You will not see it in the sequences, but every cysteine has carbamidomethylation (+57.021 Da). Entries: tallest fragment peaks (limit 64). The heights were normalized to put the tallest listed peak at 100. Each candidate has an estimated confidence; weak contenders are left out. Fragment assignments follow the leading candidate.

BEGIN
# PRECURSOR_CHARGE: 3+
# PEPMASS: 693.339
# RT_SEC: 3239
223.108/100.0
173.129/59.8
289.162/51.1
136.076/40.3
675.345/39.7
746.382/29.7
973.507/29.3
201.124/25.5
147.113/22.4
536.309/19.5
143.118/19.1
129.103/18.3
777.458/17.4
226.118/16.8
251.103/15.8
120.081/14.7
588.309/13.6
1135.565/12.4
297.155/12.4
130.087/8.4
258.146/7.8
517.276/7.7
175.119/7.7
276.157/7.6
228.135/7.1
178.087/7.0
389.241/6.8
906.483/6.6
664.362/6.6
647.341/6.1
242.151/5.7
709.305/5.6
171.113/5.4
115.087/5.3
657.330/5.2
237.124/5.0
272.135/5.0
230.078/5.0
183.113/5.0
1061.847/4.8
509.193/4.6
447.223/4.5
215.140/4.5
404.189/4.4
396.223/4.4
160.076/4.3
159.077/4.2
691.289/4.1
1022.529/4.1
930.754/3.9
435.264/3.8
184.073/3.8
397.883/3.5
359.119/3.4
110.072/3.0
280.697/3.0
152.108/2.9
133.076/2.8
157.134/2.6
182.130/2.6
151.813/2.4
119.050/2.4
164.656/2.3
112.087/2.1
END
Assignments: {"175.119": "y1", "289.162": "y2", "404.189": "y3", "517.276": "y4", "588.309": "y5", "675.345": "y6", "746.382": "y7", "973.507": "y10", "201.124": "b2", "709.305": "b6", "272.135": "y2-NH3", "657.330": "y6-H2O", "183.113": "b2-H2O", "447.223": "b4-H2O", "691.289": "b6-H2O", "173.129": "a2", "143.118": "int AV-CO", "159.077": "int AS", "171.113": "int AV", "228.135": "int AVG", "230.078": "int DN", "242.151": "int GLA", "112.087": "Imm-R-NH3", "136.076": "Imm-Y"}
Peptide candidates:
1. TVTYEDPQ[+0.9840]AVGGLASALDNR (0.95)
Explained intensity: 50%
Bond coverage: 10 of 19
From protein: TOM1-like protein 2 (TOM1L2, Q6ZVM7)
Location: 401-420
Species: Homo sapiens
Order taken from the database: T1-V2, T3-D6, P7-V10, G11-L13

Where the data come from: Sampled organism(s): Homo sapiens. Proteolysis: trypsin. How were the ions fragmented? By HCD.